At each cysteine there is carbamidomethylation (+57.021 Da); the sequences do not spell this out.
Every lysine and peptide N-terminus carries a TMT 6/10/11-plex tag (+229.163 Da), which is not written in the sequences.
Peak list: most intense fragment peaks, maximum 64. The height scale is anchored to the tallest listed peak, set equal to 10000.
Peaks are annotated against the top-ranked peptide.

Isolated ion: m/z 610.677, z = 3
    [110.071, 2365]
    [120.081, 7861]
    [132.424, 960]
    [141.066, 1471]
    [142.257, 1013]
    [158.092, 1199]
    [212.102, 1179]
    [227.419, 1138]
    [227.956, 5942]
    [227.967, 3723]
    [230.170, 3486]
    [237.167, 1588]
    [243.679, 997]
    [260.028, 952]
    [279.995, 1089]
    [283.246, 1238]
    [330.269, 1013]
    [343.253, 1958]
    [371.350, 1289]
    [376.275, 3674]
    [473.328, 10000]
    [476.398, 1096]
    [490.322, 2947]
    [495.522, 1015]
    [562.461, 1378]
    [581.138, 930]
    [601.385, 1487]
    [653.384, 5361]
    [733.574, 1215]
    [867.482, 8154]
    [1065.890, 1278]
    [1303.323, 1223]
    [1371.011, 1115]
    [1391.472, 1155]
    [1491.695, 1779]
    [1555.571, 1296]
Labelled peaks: 120.081 (F immonium), 230.170 (intact tag), 237.167 (y2(2+)), 343.253 (b1), 376.275 (y1), 473.328 (y2), 490.322 (b2), 601.385 (y3), 653.384 (b3), 867.482 (b5)
Rank 1: LFYVDFGGTQPK
Match confidence: almost certain, 99%
Observed mass: 1829.009 Da; Order not shown by the fragments: V4-D5, F6-T9

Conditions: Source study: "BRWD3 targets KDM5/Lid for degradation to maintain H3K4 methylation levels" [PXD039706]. Taxonomy: Drosophila melanogaster. Protease: trypsin. Fragment spectra were generated by HCD and measured on Orbitrap Fusion.